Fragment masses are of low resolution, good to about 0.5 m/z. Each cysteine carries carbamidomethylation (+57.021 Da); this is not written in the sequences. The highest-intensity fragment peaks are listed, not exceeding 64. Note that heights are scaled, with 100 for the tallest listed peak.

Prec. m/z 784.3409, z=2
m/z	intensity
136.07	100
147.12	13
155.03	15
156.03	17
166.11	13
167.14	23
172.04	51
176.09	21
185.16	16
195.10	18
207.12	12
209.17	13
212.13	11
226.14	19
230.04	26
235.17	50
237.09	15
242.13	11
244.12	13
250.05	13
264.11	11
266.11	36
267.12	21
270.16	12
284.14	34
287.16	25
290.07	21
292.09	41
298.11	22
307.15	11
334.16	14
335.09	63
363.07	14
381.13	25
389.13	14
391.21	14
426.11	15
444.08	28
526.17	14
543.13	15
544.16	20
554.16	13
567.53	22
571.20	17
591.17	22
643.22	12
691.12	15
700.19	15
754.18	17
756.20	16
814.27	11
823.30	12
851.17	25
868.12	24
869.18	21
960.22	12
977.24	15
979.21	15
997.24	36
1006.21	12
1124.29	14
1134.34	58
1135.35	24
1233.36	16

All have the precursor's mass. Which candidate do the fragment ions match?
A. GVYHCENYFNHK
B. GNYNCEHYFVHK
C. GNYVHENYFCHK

GNYVHENYFCHK (C). Ion matches (b and y): 4 for A, 7 for B and 19 for C.

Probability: 0.99
Peak assignments: 136.07 immonium Y, 335.09 b3, 1134.34 y8, 172.04 b2, 997.24 y7, 266.11 y2-18, 284.14 y2, 444.08 y3, 1135.35 y8 iso1, 868.12 y6, 591.17 y4, 571.20 b5, 754.18 y5, 1233.36 y9, 543.13 a5, 977.24 b8, 426.11 y3-18, 700.19 b6, 155.03 b2-17, 1124.29 b9, 147.12 y1, 554.16 b5-17, 960.22 b8-17, 814.27 b7, 307.15 a3